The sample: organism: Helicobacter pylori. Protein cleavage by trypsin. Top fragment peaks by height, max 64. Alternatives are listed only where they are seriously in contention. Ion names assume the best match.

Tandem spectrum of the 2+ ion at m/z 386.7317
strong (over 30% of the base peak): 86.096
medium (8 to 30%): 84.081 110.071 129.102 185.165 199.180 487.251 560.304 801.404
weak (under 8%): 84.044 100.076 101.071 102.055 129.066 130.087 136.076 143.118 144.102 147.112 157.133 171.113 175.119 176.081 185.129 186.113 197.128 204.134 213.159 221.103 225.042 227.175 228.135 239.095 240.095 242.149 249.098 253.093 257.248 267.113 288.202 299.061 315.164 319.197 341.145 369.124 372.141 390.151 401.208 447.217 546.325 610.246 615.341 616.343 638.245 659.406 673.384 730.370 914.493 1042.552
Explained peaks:
147.11: y1
204.13: y2
447.22: y4
560.30: y5
673.38: y6
213.16: b2
129.10: y1-H2O
130.09: y1-NH3
315.16: y3-H2O
185.17: a2
199.18: int. II-CO
227.18: int. II
228.14: int. IN
84.04: Imm-E-H2O
84.08: Imm-K-NH3
86.10: Imm-L/I
102.06: Imm-E
Leading candidate: VIINEGK - confident, 98%
Modifications: none; Precursor mass error: -0.3 ppm; Intensity explained: 56%; Cleavages seen: 5 of 6; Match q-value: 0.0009; Species: Helicobacter pylori; Order not shown by the fragments: N4-E5
Probable second peptide in the scan: IGALADKPNEK, charge 3, m/z 385.88; its peaks: b2 171.11, b3 242.15, y4 487.25, y5 615.34, y6 730.37, y7 801.40, y8 914.49, y10 1042.55